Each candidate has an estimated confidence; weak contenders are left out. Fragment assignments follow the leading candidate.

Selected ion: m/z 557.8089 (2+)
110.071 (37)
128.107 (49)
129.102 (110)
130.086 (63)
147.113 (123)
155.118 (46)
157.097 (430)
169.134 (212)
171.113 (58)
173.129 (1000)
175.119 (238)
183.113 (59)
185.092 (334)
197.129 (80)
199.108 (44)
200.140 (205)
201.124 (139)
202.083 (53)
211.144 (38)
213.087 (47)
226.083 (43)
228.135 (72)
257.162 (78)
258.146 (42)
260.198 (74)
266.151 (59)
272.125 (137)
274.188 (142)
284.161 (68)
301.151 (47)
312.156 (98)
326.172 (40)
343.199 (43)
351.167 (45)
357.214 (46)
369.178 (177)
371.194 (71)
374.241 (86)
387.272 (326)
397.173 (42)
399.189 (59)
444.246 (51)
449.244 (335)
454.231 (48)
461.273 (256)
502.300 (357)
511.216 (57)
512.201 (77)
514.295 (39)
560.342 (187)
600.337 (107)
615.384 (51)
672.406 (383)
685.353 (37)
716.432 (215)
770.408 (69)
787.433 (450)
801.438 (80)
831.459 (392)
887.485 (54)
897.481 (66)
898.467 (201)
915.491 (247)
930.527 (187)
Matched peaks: 129.102 is y1-H2O | 130.086 is y1-NH3 | 147.113 is y1 | 157.097 is a2 | 185.092 is b2 | 260.198 is y2 | 266.151 is b3-H2O | 272.125 is VDG internal | 284.161 is b3 | 301.151 is VSN internal | 312.156 is PVD internal | 343.199 is GVVS internal | 357.214 is y3-NH3 | 369.178 is PVDG internal | 371.194 is a4 | 374.241 is y3 | 399.189 is b4 | 444.246 is y4-NH3 | 461.273 is y4 | 514.295 is y10(2+) | 560.342 is y5 | 716.432 is y7 | 831.459 is y8 | 930.527 is y9
Suggested sequence: SPVDGVVSNLK
Posterior probability: 99%
Could also be: none
PTMs: none
Molecular formula: C48H83N13O17
Error: +0.2 ppm
Explained intensity: 37%
Backbone bonds with an ion: 9 of 10
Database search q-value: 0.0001
Protein match: Efflux transporter, RND family, MFP subunit (HMPREF0397_1343, D5RDQ8)
Protein positions: 169-179
Taxon: Fusobacterium nucleatum
Measured neutral mass: 1113.603 Da
Order not shown by the fragments: G5-V6

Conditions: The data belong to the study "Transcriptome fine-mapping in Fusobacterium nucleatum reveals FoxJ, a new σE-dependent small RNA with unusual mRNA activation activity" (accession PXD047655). Species of origin: Fusobacterium nucleatum subsp. nucleatum ATCC 23726. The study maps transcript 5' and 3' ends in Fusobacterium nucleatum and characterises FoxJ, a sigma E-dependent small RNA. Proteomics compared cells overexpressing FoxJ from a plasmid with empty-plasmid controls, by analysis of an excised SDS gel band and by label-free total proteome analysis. Proteins were cut into peptides with trypsin. Recorded with HCD fragmentation (instrument: Orbitrap Fusion).